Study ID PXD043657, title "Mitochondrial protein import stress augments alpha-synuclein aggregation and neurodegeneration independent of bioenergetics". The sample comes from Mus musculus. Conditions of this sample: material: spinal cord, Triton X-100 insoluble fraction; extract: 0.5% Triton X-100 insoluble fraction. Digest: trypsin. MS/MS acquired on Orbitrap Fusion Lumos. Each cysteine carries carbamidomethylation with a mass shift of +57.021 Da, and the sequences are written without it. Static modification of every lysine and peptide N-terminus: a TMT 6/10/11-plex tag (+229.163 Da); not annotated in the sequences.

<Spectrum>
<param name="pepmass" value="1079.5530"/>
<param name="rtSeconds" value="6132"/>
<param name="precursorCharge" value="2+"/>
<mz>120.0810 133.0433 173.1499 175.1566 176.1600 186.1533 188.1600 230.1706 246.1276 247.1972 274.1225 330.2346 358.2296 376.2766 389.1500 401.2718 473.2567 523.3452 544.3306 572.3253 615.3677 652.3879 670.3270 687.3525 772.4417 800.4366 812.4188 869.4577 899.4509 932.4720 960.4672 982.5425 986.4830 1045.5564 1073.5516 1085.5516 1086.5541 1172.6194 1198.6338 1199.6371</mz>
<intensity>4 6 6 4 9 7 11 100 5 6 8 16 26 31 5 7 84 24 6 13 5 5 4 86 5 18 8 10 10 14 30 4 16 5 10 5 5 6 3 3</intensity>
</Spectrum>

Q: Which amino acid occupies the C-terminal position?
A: K, that is, lysine.

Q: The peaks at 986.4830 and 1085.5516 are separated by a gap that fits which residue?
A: Gap: 99.0686 | Match: valine (V) | Residue mass: 99.0684

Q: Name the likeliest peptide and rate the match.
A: QDVDLCLVSSCEFK [near certain]

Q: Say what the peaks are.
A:
m/z 376.2766: y1 +K
m/z 523.3452: y2 +F
m/z 652.3879: y3 +E
m/z 812.4188: y4 +C
m/z 899.4509: y5 +S
m/z 986.4830: y6 +S
m/z 1085.5516: y7 +V
m/z 1198.6338: y8 +L
m/z 358.2296: b1 +Q
m/z 473.2567: b2 +D
m/z 572.3253: b3 +V
m/z 687.3525: b4 +D
m/z 800.4366: b5 +L
m/z 960.4672: b6 +C
m/z 1073.5516: b7 +L
m/z 1172.6194: b8 +V
m/z 670.3270: b4-NH3
m/z 330.2346: a1
m/z 544.3306: a3
m/z 772.4417: a5
m/z 932.4720: a6
m/z 1045.5564: a7
m/z 246.1276: internal-LC-CO
m/z 274.1225: internal-LC
m/z 389.1500: internal-DLC
m/z 120.0810: F immonium
m/z 133.0433: C(cam) immonium
m/z 230.1706: whole tag
m/z 1086.5541: y7 iso1
m/z 1199.6371: y8 iso1

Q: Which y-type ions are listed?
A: y1, y2, y3, y4, y5, y6, y7 and y8.

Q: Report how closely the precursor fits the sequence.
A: Calculation gives m/z 1079.5499, hence an error of +2.9 ppm.

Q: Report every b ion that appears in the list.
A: b1, b2, b3, b4, b5, b6, b7 and b8.

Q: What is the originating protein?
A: Microtubule-associated protein 1B (Map1b, P14873), residues 2074 to 2087.